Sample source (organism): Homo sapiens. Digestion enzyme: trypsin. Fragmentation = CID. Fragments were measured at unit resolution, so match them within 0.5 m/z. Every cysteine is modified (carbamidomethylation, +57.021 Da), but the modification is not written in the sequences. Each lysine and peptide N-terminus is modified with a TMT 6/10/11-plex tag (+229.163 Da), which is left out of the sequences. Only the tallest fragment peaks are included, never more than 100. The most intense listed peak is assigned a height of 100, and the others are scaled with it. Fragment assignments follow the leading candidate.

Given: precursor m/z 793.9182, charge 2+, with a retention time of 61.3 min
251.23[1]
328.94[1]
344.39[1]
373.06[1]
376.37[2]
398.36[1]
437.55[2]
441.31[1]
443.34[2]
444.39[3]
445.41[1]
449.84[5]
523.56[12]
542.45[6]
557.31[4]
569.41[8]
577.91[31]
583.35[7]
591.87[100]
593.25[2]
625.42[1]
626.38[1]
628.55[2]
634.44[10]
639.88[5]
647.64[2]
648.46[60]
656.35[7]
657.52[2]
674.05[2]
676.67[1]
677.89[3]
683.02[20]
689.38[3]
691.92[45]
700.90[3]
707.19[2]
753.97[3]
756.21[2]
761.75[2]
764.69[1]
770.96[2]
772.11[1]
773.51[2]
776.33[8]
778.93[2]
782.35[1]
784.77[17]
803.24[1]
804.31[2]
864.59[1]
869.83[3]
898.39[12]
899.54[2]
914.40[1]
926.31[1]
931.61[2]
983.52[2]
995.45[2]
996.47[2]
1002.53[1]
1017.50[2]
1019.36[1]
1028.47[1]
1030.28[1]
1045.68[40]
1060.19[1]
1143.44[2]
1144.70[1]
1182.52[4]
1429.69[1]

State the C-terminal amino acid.
Tryptophan, written W.

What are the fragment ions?
y(4) at 542.45 | y(5) at 689.38 | b(3) at 557.31 | b(4) at 656.35 | b(6) at 898.39 | b(7) at 1045.68 | b(8) at 1182.52 | b(8) 2+ at 591.87 | b(9) 2+ at 648.46 | b(10) 2+ at 691.92 | b(10)-H2O 2+ at 683.02 | a(7) at 1017.50 | precursor-H2O 2+ at 784.77 | b(4) M+1 at 657.52 | b(6) M+1 at 899.54

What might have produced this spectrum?
NVNVQNFHISW
Probability: 99%
Next best: none

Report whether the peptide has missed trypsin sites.
None present.

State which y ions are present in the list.
y4 and y5.

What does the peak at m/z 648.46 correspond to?
m/z 648.46 represents b(9) 2+, namely the first 9 residues (NVNVQNFHI), charge 2+.

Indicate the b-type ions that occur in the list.
b3, b4, b6, b7, b8, b9 and b10.